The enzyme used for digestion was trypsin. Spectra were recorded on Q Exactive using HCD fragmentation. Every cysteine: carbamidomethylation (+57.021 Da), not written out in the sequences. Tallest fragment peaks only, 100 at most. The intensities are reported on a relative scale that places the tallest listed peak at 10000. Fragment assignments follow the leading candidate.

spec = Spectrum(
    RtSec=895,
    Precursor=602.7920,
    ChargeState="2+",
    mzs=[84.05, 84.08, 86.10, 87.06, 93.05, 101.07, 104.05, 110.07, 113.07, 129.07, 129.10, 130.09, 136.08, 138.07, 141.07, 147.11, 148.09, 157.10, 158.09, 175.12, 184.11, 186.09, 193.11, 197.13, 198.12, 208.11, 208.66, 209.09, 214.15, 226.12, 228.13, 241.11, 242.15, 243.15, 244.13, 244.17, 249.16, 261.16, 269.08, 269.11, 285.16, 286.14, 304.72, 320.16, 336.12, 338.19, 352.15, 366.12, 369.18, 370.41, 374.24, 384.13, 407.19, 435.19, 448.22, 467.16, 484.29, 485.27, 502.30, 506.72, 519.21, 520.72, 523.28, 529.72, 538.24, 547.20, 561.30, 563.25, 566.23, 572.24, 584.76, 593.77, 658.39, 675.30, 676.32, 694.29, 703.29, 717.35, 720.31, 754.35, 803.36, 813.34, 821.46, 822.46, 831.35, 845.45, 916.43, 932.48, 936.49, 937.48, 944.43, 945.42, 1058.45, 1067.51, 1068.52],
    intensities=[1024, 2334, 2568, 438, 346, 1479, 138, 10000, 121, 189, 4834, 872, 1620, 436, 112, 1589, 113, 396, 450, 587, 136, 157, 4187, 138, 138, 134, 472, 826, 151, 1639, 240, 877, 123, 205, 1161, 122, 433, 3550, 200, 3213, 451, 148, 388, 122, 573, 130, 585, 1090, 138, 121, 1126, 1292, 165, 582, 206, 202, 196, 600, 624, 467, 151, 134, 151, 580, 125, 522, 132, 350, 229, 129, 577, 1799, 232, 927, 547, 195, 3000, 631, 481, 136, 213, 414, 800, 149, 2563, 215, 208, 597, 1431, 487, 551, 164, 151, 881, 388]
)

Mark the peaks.
H immonium 110.07
y1-H2O 129.10
y2 261.16
b2 269.11
b6 703.29
L/I immonium 86.10
b7 831.35
K-NH3 immonium 84.08
Y immonium 136.08
y1 147.11
Q immonium 101.07
y8 936.49
b3 384.13
y2-NH3 244.13
y3 374.24
b3-H2O 366.12
Q-NH3 immonium 84.05
a6 675.30
a2 241.11
y1-NH3 130.09
y7 821.46
y4 502.30
y4-NH3 485.27
b6++ 352.15
int. DYGV 435.19
int. DYG 336.12
b8 944.43
b4 547.20
int. GVQ 285.16
N immonium 87.06
b7-H2O 813.34
int. GV 157.10
int. VQ 228.13
y6 658.39
a8 916.43
int. YGVQ 448.22
y2-H2O 243.15
int. MDYG 467.16
y4-H2O 484.29
int. QI-CO 214.15
a4 519.21
M immonium 104.05
int. QI 242.15
int. YGV 320.16

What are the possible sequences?
  HMDYGVQINK (99%)